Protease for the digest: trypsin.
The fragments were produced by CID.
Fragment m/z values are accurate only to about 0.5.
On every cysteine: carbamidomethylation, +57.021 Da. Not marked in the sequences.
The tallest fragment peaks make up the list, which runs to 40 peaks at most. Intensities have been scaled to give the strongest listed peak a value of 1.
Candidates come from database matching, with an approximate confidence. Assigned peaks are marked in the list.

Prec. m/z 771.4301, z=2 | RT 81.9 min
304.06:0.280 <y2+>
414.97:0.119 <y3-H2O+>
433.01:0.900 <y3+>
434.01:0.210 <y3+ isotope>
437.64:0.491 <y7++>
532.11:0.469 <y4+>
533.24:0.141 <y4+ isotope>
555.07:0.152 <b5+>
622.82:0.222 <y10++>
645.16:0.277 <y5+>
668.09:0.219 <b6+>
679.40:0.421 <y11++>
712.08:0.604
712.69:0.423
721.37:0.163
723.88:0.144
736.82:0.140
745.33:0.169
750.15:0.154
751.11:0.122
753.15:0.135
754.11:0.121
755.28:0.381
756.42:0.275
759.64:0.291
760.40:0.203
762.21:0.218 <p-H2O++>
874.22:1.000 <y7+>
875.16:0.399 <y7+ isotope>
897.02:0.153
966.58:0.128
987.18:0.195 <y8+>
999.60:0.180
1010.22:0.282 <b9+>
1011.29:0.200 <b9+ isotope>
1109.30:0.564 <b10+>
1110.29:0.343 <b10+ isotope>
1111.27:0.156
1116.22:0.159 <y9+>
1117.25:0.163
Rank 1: AILQEITQLVEER (99%)
Calculated monoisotopic mass: 1540.8461 Da
Intensity explained: 64%
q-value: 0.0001
Order taken from the database: A1-I2, T7-Q8, E12-R13